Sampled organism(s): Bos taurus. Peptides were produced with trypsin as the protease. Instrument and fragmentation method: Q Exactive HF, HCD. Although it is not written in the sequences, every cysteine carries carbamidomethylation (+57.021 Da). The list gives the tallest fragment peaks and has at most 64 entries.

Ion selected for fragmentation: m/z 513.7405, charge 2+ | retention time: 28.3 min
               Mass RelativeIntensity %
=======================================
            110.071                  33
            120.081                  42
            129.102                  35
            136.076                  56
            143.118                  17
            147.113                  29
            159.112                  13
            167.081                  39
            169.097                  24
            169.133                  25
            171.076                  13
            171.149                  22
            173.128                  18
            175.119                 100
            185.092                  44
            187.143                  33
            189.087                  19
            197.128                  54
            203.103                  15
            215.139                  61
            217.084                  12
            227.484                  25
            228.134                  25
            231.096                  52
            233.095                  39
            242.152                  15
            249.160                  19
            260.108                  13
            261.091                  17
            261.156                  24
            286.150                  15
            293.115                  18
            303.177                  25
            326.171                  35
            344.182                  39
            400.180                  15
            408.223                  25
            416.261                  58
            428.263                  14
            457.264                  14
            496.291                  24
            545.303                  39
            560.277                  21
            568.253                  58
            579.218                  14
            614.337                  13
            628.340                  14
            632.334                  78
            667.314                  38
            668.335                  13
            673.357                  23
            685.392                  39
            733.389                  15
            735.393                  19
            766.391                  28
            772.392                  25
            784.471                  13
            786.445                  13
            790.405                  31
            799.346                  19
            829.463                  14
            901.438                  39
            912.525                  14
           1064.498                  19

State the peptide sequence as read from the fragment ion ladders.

For precursor m/z 513.7405 and charge 2+: neutral mass 1025.466 Da.

The y series goes from the C-terminus, and its starting value is water plus a proton (19.018):
y1 147.113: +128.095 = K
y2 261.156: +114.043 = N
y3 408.223: +147.067 = F
y4 568.253: +160.030 = C(+57.02)
y5 667.314: +99.061 = V
y6 766.391: +99.077 = V
From the last y ion to the whole peptide (MH+): 260.08 = a mass that would fit E + M

Putting the steps together: <gap 260.08>VVCFNK. This is not a full sequence.

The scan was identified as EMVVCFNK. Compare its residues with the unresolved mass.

EM accounts for the 260.08 gap (calc. 260.083).
The peptide's calculated mass is 1025.467 Da.

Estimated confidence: almost certain, 99%
Peak assignments:
147.113 y1
261.156 y2
408.223 y3
568.253 y4
667.314 y5
766.391 y6
261.091 b2
129.102 y1-H2O
233.095 a2
120.081 imm F